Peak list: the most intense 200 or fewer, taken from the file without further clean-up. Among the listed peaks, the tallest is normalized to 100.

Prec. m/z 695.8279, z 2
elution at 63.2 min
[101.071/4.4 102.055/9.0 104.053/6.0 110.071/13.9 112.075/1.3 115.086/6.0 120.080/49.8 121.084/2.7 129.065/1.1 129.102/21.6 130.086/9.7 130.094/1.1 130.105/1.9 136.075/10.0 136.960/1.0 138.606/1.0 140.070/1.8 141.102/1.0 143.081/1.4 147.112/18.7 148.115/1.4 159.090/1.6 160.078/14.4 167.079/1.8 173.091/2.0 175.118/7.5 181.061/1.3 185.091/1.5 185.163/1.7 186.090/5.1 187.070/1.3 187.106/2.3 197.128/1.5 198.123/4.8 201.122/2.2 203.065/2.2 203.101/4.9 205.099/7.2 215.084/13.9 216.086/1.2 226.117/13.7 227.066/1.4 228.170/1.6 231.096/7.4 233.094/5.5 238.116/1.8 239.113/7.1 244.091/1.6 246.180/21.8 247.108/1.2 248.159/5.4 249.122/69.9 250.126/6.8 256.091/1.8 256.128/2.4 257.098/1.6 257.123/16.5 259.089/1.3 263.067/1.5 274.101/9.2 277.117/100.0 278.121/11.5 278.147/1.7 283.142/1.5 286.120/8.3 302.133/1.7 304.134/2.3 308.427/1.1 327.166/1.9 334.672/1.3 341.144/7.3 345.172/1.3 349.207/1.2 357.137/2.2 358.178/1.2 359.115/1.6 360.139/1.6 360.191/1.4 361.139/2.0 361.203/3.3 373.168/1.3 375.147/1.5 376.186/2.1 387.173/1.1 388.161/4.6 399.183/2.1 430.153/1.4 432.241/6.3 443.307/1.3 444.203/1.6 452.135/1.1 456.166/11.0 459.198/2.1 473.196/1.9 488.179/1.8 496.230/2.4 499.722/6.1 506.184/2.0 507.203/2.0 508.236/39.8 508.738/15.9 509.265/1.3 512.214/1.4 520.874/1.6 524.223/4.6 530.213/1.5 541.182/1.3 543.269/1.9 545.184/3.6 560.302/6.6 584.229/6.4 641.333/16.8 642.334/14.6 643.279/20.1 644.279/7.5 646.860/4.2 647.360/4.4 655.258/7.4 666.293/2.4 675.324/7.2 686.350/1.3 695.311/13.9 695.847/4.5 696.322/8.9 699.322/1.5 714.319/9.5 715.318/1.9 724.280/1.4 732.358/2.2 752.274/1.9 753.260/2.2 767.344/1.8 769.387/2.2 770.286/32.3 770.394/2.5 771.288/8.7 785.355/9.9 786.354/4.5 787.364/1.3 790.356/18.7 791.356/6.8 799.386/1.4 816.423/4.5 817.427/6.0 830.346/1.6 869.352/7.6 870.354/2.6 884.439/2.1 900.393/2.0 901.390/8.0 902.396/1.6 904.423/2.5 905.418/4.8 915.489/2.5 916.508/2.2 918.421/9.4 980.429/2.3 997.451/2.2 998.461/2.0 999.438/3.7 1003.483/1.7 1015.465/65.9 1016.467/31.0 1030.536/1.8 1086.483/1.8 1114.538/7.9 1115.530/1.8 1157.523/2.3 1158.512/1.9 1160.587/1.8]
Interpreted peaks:
147.112,y1
246.180,y2
361.203,y3
432.241,y4
560.302,y5
675.324,y6
790.356,y7
918.421,y8
1015.465,y9
508.236,y9++
1114.538,y10
277.117,b2
376.186,b3
129.102,y1-H2O
130.086,y1-NH3
228.170,y2-H2O
543.269,y5-NH3
387.173,y7-NH3++
900.393,y8-H2O
901.390,y8-NH3
997.451,y9-H2O
499.722,y9-NH3++
358.178,b3-H2O
249.122,a2
187.070,internal AD
197.128,internal VP
198.123,internal PQ-CO
226.117,internal PQ
244.091,internal QD
341.144,internal PQD
359.115,internal QDD
430.153,internal DDQA
584.229,internal PQDDQ
101.071,imm. Q
102.055,imm. E
120.080,imm. F
121.084,imm. F iso1
130.105,y1-H2O iso1
148.115,y1 iso1
250.126,a2 iso1
278.121,b2 iso1
508.738,y9++ iso1
791.356,y7 iso1
902.396,y8-NH3 iso1
998.461,y9-H2O iso1
1016.467,y9 iso1
First choice: FEVPQDDQADVK
Conf.: very strong
Alternative assignments: none
PTMs: none
Calculated monoisotopic mass: 1389.6412 Da
Precursor mass error: +0.0 ppm
Matched intensity: 55%
Cleavages seen: 10 of 11
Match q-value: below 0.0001
Species: Mytilus edulis
Precursor neutral mass: 1389.641 Da

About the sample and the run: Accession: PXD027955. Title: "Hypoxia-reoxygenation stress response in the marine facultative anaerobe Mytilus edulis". The sample was prepared from Mytilus edulis. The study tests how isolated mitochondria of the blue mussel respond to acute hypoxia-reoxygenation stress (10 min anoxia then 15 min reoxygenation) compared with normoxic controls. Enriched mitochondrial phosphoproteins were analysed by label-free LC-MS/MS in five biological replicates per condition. Recorded for this sample: material: digestive gland mitochondria; extract: phosphoprotein enrichment; treatment: hypoxia-reoxygenation (10 min anoxia, 15 min reoxygenation). For digestion, trypsin was used. These spectra were measured on Q Exactive.